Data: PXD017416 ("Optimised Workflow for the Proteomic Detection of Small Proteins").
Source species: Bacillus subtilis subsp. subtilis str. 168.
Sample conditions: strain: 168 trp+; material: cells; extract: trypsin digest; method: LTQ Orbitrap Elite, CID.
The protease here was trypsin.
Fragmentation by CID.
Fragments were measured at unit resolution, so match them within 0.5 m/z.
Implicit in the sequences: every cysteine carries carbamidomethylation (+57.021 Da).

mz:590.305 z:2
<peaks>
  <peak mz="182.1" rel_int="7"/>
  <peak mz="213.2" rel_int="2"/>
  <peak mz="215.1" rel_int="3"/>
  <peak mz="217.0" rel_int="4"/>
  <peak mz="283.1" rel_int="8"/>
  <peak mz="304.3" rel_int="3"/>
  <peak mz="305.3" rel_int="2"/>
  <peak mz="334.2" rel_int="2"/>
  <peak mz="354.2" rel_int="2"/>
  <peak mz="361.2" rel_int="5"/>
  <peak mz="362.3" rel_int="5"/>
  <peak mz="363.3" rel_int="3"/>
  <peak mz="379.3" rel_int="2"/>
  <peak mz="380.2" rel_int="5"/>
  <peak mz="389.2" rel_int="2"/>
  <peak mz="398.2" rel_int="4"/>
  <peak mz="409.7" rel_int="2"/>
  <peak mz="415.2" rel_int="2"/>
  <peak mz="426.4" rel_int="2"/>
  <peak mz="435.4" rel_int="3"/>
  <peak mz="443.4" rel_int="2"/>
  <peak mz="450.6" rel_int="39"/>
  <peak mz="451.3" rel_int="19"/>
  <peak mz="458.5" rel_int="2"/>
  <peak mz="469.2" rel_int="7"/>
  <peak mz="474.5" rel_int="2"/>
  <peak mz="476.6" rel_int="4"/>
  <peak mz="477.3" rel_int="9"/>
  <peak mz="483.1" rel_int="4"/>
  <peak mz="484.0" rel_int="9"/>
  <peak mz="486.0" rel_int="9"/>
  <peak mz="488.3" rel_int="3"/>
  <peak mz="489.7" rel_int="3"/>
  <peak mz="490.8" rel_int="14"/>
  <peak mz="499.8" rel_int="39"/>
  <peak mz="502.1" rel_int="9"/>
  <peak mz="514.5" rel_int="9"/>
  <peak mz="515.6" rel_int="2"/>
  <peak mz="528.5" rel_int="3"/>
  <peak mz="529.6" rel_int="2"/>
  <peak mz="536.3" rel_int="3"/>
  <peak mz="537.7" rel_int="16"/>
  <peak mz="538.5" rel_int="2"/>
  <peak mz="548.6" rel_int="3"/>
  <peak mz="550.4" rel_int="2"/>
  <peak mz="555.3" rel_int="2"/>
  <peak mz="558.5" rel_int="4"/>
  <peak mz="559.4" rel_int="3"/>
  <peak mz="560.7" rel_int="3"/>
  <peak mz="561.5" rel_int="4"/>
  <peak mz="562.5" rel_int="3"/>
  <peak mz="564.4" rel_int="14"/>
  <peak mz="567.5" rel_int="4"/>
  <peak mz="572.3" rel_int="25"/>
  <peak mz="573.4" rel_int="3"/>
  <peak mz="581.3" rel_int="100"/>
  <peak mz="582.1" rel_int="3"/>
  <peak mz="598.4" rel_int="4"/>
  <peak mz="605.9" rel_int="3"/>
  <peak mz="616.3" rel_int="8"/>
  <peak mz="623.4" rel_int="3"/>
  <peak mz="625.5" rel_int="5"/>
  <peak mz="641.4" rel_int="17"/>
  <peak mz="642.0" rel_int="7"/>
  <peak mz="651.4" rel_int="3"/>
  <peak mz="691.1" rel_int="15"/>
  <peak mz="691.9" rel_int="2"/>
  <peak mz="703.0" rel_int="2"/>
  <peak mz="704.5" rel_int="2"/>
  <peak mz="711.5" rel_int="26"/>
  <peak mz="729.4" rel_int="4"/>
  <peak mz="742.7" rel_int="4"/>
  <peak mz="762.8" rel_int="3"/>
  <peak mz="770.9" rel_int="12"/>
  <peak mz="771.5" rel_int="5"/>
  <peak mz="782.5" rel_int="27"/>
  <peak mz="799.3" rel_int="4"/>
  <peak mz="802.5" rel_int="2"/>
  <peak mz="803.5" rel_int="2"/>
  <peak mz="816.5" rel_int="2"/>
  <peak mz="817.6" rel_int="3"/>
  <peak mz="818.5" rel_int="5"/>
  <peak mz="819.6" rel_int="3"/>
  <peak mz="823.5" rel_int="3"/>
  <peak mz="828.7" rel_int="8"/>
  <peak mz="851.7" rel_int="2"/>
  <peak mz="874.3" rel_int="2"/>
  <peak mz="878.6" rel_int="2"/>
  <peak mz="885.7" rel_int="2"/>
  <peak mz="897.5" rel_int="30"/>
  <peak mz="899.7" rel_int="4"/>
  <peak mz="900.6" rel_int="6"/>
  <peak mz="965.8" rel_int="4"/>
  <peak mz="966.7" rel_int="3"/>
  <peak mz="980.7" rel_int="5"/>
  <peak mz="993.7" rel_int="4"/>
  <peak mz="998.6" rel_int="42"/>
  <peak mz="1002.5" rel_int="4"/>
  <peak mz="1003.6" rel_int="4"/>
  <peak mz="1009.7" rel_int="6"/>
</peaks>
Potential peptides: {"LTHVLFADTY": "very strong"}
Elemental formula: C56H82N12O16 | Explained intensity: 46% | Bond coverage: 7 of 9 | Protein match: Protein IolH (iolH, P42418) | Residues: 200-209 | Precursor neutral mass: 1178.595 Da | Termini: one end was not made by the enzyme
Fragment matches:
y1	182.1
b2	215.1
y2	283.1
y3-H2O	380.2
y3	398.2
b4	451.3
y4	469.2
b9^2	499.8
b5	564.4
precursor-H2O^2	581.3
y5	616.3
b6	711.5
y6	729.4
b7	782.5
b8	897.5
b9-H2O	980.7
b9	998.6